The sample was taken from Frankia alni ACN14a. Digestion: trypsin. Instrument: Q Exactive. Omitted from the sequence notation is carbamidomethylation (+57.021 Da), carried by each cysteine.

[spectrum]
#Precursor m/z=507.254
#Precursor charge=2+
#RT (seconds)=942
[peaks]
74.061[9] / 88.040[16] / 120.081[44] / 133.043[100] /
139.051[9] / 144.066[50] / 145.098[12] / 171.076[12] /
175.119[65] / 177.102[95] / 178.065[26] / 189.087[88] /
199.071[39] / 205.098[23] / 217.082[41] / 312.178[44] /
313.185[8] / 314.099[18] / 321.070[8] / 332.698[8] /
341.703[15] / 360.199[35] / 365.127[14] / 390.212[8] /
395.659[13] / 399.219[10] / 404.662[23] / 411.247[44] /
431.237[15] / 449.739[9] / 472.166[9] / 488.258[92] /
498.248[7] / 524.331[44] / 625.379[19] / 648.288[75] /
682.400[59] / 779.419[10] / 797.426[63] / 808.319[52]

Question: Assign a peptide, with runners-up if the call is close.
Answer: DTDGTLVHR
Estimated probability: 0.99

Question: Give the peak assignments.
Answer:
| m/z | ion |
|---|---|
| 74.061 | imm T |
| 88.040 | a1 |
| 175.119 | y1 |
| 189.087 | a2 |
| 199.071 | b2-18 |
| 217.082 | b2 |
| 312.178 | y2 |
| 314.099 | b3-18 |
| 332.698 | y6-18^2 |
| 341.703 | y6^2 |
| 390.212 | y7-18^2 |
| 399.219 | y7^2 |
| 411.247 | y3 |
| 449.739 | y8^2 |
| 472.166 | b5-18 |
| 498.248 | parent-18^2 |
| 524.331 | y4 |
| 625.379 | y5 |
| 682.400 | y6 |
| 779.419 | y7-18 |
| 797.426 | y7 |

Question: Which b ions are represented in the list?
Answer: b2.

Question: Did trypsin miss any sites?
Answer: No, none.